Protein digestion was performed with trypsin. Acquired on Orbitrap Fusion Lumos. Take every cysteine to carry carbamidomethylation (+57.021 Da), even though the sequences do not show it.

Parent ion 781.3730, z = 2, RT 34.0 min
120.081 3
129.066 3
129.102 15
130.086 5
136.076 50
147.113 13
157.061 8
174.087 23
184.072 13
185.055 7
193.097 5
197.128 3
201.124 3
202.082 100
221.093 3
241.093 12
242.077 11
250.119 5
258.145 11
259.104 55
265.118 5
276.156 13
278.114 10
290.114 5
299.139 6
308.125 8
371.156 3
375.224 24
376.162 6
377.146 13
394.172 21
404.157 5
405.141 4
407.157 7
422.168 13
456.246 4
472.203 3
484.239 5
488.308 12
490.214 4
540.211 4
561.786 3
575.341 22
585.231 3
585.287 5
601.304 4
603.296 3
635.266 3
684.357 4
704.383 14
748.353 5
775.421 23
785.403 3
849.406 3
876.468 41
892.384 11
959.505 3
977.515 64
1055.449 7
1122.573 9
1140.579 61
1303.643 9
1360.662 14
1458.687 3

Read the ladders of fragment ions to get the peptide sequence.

Precursor m/z = 781.3730, charge = 2+, neutral mass = 1560.731 Da.

Stepping through the y ions from the C-terminus, beginning from water plus a proton (19.018):
y1 147.113: +128.095 = K
y2 276.156: +129.043 = E
y3 375.224: +99.068 = V
y4 488.308: +113.084 = L/I
y5 575.341: +87.033 = S
y6 704.383: +129.042 = E
y7 775.421: +71.038 = A
y8 876.468: +101.047 = T
y9 977.515: +101.047 = T
y10 1140.579: +163.064 = Y
y11 1303.643: +163.064 = Y
y12 1360.662: +57.019 = G
Between the last y ion and the whole peptide (MH+): 201.08 = a gap that may be N + S (this step gives no order)

With a proton (1.007) as the starting point, the b ladder from the N-terminus reads:
b2 202.082: +201.075 = a gap that may be N + S (this step gives no order)
b3 259.104: +57.022 = G
b4 422.168: +163.064 = Y
b5 585.231: +163.063 = Y

Combined: [201.075]GYYTTAESLVEK. These steps give only the mass of each gap. L stands for leucine or isoleucine, which have the same mass.

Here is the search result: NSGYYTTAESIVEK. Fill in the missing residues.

Gap 201.075 -> NS (201.075)
Peptide mass: 1560.731 Da (calculated).

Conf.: near certain
Ions assigned:
129.10 y1-H2O+
130.09 y1-NH3+
136.08 Imm-Y
147.11 y1+
174.09 a2+
184.07 b2-H2O+
185.06 b2-NH3+
193.10 int(GY-CO)
201.12 int(SI)
202.08 b2+
221.09 int(GY)
241.09 b3-H2O+
242.08 b3-NH3+
258.15 y2-H2O+
259.10 b3+
265.12 int(YT)
276.16 y2+
290.11 int(SGY-H2O)
308.13 int(SGY)
375.22 y3+
394.17 a4+
404.16 b4-H2O+
405.14 b4-NH3+
422.17 b4+
488.31 y4+
561.79 y10-H2O++
575.34 y5+
585.23 b5+
704.38 y6+
775.42 y7+
876.47 y8+
959.51 y9-H2O+
977.52 y9+
1122.57 y10-H2O+
1140.58 y10+
1303.64 y11+
1360.66 y12+